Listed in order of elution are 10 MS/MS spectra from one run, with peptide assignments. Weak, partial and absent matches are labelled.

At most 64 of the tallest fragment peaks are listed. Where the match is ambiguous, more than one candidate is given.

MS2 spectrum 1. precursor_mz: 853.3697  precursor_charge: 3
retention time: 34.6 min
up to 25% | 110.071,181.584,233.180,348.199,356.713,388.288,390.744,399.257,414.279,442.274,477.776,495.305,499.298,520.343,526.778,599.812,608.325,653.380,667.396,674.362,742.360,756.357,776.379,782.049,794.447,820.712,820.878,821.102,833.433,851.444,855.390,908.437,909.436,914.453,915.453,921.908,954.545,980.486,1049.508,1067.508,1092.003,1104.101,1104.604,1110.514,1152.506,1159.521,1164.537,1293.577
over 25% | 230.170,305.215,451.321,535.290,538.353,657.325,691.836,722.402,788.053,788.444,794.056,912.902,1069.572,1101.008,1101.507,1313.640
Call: (tmtpro)-HRNIEDEDS(ph)EES(ph)DSK(tmtpro)
Match confidence: 0.98
Formula: C85[13C]14H160N24[15N]4O46P2
Share of listed intensity explained: 50%
From protein: RNA-binding protein, putative (PF3D7_0716000, Q8IBU0)
Fragment matches: 451.32 [y1] | 538.35 [y2] | 653.38 [y3] | 442.27 [b1] | 356.71 [b3++] | 954.55 [b5] | 477.78 [b5++] | 1069.57 [b6] | 535.29 [b6++] | 599.81 [b7++] | 1313.64 [b8] | 657.33 [b8++] | 520.34 [y2-H2O] | 722.40 [y4-H3PO4] | 851.44 [y5-H3PO4] | 980.49 [y6-H3PO4] | 348.20 [b3-NH3++] | 526.78 [b6-NH3++] | 691.84 [b9-H3PO4++] | 756.36 [b10-H3PO4++] | 820.88 [b11-H3PO4++] | 414.28 [a1] | 820.71 [p-H3PO4+++] | 110.07 [immonium H] | 305.22 [intact tag]

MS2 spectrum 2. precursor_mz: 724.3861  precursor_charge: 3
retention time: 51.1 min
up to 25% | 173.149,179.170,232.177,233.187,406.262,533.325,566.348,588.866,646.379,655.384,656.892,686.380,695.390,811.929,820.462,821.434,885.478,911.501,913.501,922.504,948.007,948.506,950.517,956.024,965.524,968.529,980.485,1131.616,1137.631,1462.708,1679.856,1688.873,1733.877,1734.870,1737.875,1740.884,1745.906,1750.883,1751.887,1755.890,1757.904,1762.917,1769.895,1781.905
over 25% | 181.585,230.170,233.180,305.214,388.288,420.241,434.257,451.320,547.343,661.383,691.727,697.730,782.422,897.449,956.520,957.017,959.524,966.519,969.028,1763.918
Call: (tmtpro)-EINK(tmtpro)T(ph)DSEDK(tmtpro)
Match confidence: 0.99
Formula: C71[13C]21H155N16[15N]6O34P
Share of listed intensity explained: 36%
Fragment matches: 451.32 [y1] | 566.35 [y2] | 695.39 [y3] | 782.42 [y4] | 897.45 [y5] | 434.26 [b1] | 547.34 [b2] | 661.38 [b3] | 980.49 [y6-H3PO4] | 820.46 [y9-H3PO4++] | 588.87 [b5-H3PO4++] | 646.38 [b6-H3PO4++] | 811.93 [b9-H3PO4++] | 406.26 [a1] | 691.73 [p-H3PO4+++] | 305.21 [intact tag]

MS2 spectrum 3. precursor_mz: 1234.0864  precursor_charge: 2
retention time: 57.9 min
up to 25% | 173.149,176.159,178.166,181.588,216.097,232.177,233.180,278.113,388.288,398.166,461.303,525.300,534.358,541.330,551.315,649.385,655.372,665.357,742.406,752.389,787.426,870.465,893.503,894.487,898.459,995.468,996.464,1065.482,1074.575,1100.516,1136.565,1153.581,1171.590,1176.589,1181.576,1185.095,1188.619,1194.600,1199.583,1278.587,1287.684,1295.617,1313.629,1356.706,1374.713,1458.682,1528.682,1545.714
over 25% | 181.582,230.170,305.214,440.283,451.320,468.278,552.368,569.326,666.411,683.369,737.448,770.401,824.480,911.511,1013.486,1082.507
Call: (tmtpro)-YTNSQDS(ph)VNYSSANTK(tmtpro)
Match confidence: 0.99
Formula: C89[13C]14H162N23[15N]4O40P
Share of listed intensity explained: 76%
From protein: Putative E3 ubiquitin-protein ligase protein PFF1365c (PFF1365c, C6KTB7)
Fragment matches: 451.32 [y1] | 552.37 [y2] | 666.41 [y3] | 737.45 [y4] | 824.48 [y5] | 911.51 [y6] | 1074.58 [y7] | 1188.62 [y8] | 1287.68 [y9] | 468.28 [b1] | 569.33 [b2] | 683.37 [b3] | 770.40 [b4] | 898.46 [b5] | 1013.49 [b6] | 534.36 [y2-H2O] | 649.39 [y3-NH3] | 893.50 [y6-H2O] | 894.49 [y6-NH3] | 1171.59 [y8-NH3] | 1356.71 [y10-H3PO4] | 551.32 [b2-H2O] | 665.36 [b3-H2O] | 752.39 [b4-H2O] | 995.47 [b6-H2O] | 996.46 [b6-NH3] | 1082.51 [b7-H3PO4] | 1181.58 [b8-H3PO4] | 1295.62 [b9-H3PO4] | 1458.68 [b10-H3PO4] | 1545.71 [b11-H3PO4] | 440.28 [a1] | 541.33 [a2] | 655.37 [a3] | 742.41 [a4] | 870.47 [a5] | 1185.10 [p-H3PO4++] | 216.10 [internal-TN] | 278.11 [internal-NY] | 305.21 [intact tag]

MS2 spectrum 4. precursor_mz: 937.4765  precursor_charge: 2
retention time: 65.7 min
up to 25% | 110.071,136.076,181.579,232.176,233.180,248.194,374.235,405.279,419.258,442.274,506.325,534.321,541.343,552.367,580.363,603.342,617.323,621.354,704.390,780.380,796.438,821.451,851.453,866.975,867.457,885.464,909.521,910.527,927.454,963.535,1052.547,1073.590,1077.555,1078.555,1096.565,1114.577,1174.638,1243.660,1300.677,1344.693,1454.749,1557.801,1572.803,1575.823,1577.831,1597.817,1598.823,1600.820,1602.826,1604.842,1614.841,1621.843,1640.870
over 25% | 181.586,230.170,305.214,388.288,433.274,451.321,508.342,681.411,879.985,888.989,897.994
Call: (tmtpro)-QTST(ph)YIDTEK(tmtpro)
Match confidence: 0.75
Competing matches: (tmtpro)-QTS(ph)TYIDTEK(tmtpro), 0.20
The doubt is over which residue is modified.
Fragment matches, taking the likeliest candidate: 451.32 [y1] | 580.36 [y2] | 681.41 [y3] | 796.44 [y4] | 909.52 [y5] | 433.27 [b1] | 534.32 [b2] | 621.35 [b3] | 603.34 [b3-H2O] | 704.39 [b4-H3PO4] | 867.46 [b5-H3PO4] | 405.28 [a1] | 506.33 [a2] | 136.08 [immonium Y] | 305.21 [intact tag] | 910.53 [y5 isotope]

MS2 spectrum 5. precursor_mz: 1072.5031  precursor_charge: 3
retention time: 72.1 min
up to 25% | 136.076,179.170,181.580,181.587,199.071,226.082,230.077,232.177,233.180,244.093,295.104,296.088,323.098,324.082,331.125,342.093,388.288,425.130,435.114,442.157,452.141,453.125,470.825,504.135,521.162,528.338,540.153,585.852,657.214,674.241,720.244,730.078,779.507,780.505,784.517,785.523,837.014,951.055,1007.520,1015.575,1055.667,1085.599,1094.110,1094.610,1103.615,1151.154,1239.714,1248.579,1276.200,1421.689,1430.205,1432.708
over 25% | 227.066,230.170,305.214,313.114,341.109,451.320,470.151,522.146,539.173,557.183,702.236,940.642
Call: (ac)-S(ph)DNESYIS(ph)AENNK(tmtpro)SDDGK(tmtpro)K(tmtpro)
Match confidence: 0.55
Competing matches: (ac)-S(ph)DNESYISAENNK(tmtpro)S(ph)DDGK(tmtpro)K(tmtpro), 0.45
The doubt is over which residue is modified.
From protein: CRAL/TRIO domain-containing protein, putative (PF3D7_0920700, Q8I2U6)
Fragment matches, taking the likeliest candidate: 451.32 [y1] | 940.64 [y3] | 470.83 [y3++] | 1055.67 [y4] | 528.34 [y4++] | 585.85 [y5++] | 1239.71 [y6-H2O] | 951.06 [y9-NH3++] | 1015.58 [y10-NH3++] | 1094.11 [y12-H3PO4++] | 227.07 [b2-H3PO4] | 341.11 [b3-H3PO4] | 470.15 [b4-H3PO4] | 557.18 [b5-H3PO4] | 720.24 [b6-H3PO4] | 313.11 [internal-NES-H2O] | 331.13 [internal-NES] | 136.08 [immonium Y] | 305.21 [intact tag] | 1094.61 [y12-H3PO4++ isotope]

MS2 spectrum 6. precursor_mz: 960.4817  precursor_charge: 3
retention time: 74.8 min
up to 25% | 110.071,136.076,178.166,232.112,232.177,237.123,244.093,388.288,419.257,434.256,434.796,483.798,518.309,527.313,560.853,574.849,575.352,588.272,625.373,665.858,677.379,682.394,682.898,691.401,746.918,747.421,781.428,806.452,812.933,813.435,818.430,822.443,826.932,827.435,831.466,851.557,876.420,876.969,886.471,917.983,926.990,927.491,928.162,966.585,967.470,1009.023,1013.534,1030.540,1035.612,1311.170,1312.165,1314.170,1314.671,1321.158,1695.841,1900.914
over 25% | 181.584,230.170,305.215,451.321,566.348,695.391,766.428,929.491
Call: (tmtpro)-NK(tmtpro)DS(ph)ITNEC(cam)VTYAEDK(tmtpro)
Match confidence: 0.98
Formula: C101[13C]21H199N24[15N]6O44PS
Share of listed intensity explained: 53%
From protein: Sentrin-specific protease 2, putative (PF3D7_0801700, C0H4Y4)
Fragment matches: 451.32 [y1] | 566.35 [y2] | 695.39 [y3] | 766.43 [y4] | 929.49 [y5] | 1030.54 [y6] | 419.26 [b1] | 851.56 [b2] | 966.59 [b3] | 483.80 [b3++] | 677.38 [y3-H2O] | 1035.61 [b4-H3PO4] | 518.31 [b4-H3PO4++] | 574.85 [b5-H3PO4++] | 625.37 [b6-H3PO4++] | 682.39 [b7-H3PO4++] | 746.92 [b8-H3PO4++] | 826.93 [b9-H3PO4++] | 926.99 [b11-H3PO4++] | 967.47 [b11-NH3++] | 244.09 [internal-NE] | 136.08 [immonium Y] | 305.22 [intact tag] | 682.90 [b7-H3PO4++ isotope] | 747.42 [b8-H3PO4++ isotope] | 827.44 [b9-H3PO4++ isotope] | 927.49 [b11-H3PO4++ isotope]

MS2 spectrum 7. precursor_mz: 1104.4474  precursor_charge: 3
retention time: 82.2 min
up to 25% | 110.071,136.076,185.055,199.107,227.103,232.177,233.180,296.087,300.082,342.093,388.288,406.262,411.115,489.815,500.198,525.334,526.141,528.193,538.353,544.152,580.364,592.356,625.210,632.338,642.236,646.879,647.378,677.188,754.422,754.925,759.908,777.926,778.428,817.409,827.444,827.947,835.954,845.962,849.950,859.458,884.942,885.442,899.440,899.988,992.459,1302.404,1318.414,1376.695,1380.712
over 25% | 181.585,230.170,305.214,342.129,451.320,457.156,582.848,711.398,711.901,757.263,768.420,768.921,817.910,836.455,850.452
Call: (tmtpro)-TK(tmtpro)AS(ph)ADQENYVPEDDANDES(ph)DDD
Match confidence: 0.85
Formula: C116[13C]14H199N29[15N]4O63P2
Share of listed intensity explained: 44%
From protein: Translocation protein SEC63, putative (PF3D7_1318800, Q8IEC8)
Fragment matches: 406.26 [b1] | 817.41 [b9++] | 677.19 [y6-H3PO4] | 1318.41 [y12-H3PO4] | 489.82 [b4-H3PO4++] | 525.33 [b5-H3PO4++] | 582.85 [b6-H3PO4++] | 646.88 [b7-H3PO4++] | 711.40 [b8-H3PO4++] | 768.42 [b9-H3PO4++] | 849.95 [b10-H3PO4++] | 342.13 [internal-PED] | 457.16 [internal-PEDD] | 528.19 [internal-PEDDA] | 642.24 [internal-PEDDAN] | 136.08 [immonium Y] | 305.21 [intact tag] | 711.90 [b8-H3PO4++ isotope] | 768.92 [b9-H3PO4++ isotope] | 850.45 [b10-H3PO4++ isotope]

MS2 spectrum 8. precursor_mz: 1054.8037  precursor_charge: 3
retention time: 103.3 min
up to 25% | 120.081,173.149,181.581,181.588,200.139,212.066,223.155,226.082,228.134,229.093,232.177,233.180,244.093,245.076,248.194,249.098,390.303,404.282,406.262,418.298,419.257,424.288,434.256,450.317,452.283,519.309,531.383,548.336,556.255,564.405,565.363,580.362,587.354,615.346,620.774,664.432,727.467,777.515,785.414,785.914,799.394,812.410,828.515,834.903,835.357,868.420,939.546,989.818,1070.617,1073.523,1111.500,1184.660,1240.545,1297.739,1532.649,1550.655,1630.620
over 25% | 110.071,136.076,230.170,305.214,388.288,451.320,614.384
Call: (tmtpro)-FYS(ph)DS(ph)ENEYEHLNNQTIYK(tmtpro)
Match confidence: 0.60
Competing matches: (tmtpro)-FYS(ph)DSENEY(ph)EHLNNQTIYK(tmtpro), 0.30; (tmtpro)-FYSDS(ph)ENEY(ph)EHLNNQTIYK(tmtpro), 0.05
The doubt is over which residue is modified.
From protein: ATP-dependent RNA helicase (PF3D7_1445200, Q8IL21)
Fragment matches, taking the likeliest candidate: 451.32 [y1] | 614.38 [y2] | 727.47 [y3] | 828.52 [y4] | 1070.62 [y6] | 1184.66 [y7] | 1297.74 [y8] | 452.28 [b1] | 615.35 [b2] | 939.55 [y5-NH3] | 799.39 [b4-H3PO4] | 1630.62 [b10-H3PO4] | 424.29 [a1] | 587.35 [a2] | 200.14 [internal-LN-CO] | 226.08 [internal-EN-H2O] | 228.13 [internal-LN] | 229.09 [internal-NN] | 244.09 [internal-EN] | 110.07 [immonium H] | 120.08 [immonium F] | 136.08 [immonium Y] | 305.21 [intact tag]

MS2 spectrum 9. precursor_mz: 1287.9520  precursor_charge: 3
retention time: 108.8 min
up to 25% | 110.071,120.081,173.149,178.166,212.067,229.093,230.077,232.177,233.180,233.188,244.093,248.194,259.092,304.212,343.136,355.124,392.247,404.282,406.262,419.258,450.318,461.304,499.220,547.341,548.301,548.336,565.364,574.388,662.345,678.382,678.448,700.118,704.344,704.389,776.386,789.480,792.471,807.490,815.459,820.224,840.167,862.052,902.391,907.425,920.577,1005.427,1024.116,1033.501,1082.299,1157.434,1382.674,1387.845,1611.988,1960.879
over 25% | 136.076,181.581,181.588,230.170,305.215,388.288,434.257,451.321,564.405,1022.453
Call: (tmtpro)-ENNNMDMS(ph)NEFIK(tmtpro)EEEANNIENIK(tmtpro)
Match confidence: 0.90
Formula: C141[13C]21H261N36[15N]6O59PS2
Share of listed intensity explained: 44%
From protein: Inhibitor of growth protein N-terminal histone-binding domain-containing protein (PF3D7_1017600, Q8IJM3)
Fragment matches: 451.32 [y1] | 564.41 [y2] | 678.45 [y3] | 807.49 [y4] | 920.58 [y5] | 434.26 [b1] | 548.30 [b2] | 662.35 [b3] | 776.39 [b4] | 907.43 [b5] | 1022.45 [b6] | 789.48 [y4-H2O] | 1005.43 [b6-NH3] | 406.26 [a1] | 343.14 [internal-NNN] | 120.08 [immonium F] | 305.22 [intact tag]

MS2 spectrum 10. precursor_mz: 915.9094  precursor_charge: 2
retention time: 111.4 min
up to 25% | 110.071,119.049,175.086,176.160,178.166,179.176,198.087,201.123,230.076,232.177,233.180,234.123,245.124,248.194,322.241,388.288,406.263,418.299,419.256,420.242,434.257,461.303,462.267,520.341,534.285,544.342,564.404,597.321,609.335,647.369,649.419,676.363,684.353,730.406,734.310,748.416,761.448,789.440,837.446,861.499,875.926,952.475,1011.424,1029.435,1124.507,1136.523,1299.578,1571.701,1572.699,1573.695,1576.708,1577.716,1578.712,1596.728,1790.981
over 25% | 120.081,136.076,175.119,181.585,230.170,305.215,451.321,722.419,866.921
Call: (tmtpro)-EYS(ph)DDDLFSLSR
Match confidence: 0.99
Formula: C70[13C]7H117N16[15N]2O31P
Share of listed intensity explained: 38%
From protein: Uncharacterized protein (PF3D7_0616900, C6KT10)
Fragment matches: 175.12 [y1] | 462.27 [y4] | 609.34 [y5] | 722.42 [y6] | 837.45 [y7] | 952.48 [y8] | 434.26 [b1] | 597.32 [b2] | 245.12 [y2-NH3] | 1136.52 [y10-H3PO4] | 1299.58 [y11-H3PO4] | 1011.42 [b6-H3PO4] | 1124.51 [b7-H3PO4] | 406.26 [a1] | 866.92 [p-H3PO4++] | 120.08 [immonium F] | 136.08 [immonium Y] | 305.22 [intact tag]

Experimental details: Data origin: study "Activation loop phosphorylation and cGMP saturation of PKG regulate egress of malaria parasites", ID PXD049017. Species sampled: Plasmodium falciparum 3D7. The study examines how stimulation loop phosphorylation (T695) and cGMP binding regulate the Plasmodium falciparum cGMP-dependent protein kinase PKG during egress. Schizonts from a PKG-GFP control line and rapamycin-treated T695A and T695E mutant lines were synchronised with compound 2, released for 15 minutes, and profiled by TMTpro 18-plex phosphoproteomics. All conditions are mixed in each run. Conditions of this sample: strain: 3D7; material: schizonts; treatment: compound 2 for 2 h then washout for 15 min; extract: phosphopeptides (SMOAC TiO2 and Fe-NTA), high pH reversed-phase fraction; tmt mix: PKG-GFP control, pkg T695A and pkg T695E lines (rapamycin treated), 3 biological x 2 technical replicates; fraction: 4. The digestion used trypsin. Precursors were fragmented using HCD; instrument: Orbitrap Eclipse.